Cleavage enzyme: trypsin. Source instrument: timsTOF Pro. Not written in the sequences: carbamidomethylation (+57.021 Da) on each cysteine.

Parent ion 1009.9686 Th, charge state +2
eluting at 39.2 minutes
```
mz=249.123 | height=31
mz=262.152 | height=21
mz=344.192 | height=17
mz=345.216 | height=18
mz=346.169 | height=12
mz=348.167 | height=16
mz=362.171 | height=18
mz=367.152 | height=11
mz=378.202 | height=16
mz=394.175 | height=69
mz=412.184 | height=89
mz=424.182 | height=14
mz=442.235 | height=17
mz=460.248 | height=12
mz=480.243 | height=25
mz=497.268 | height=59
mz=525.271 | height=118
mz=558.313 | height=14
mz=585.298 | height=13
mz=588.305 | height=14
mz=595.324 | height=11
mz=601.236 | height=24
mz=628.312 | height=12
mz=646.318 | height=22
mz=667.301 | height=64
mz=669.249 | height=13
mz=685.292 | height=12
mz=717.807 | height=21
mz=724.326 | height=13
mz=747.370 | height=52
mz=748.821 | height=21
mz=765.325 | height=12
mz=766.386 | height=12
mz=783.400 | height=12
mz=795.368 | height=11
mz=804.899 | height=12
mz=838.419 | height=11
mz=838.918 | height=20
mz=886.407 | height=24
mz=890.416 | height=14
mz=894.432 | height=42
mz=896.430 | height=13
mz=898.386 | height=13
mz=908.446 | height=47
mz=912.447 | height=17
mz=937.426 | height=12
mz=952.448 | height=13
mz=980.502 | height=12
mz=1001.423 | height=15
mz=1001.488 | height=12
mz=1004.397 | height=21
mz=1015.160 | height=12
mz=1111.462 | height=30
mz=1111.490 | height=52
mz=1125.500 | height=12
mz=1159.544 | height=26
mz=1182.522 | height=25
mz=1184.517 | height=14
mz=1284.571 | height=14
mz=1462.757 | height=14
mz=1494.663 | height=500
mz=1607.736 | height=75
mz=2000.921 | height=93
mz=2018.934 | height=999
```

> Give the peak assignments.
* 460.248 = y4
* 646.318 = y6 +GE
* 747.370 = y7 +T
* 894.432 = y8 +F
* 1111.490 = y10 +GC
* 1182.522 = y11 +A
* 1494.663 = y14 +PNT
* 1607.736 = y15 +L
* 249.123 = b2 +FT
* 412.184 = b3 +Y
* 525.271 = b4 +L
* 908.446 = b8
* 1125.500 = b10 +GC
* 442.235 = y4-18
* 628.312 = y6-18
* 795.368 = y15-18^2+
* 394.175 = b3-18
* 2018.934 = p
* 378.202 = int TYL
* 601.236 = int PNTAGC

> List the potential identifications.
FTYLPNTAGCFTGEDAVR
Assignment confidence: high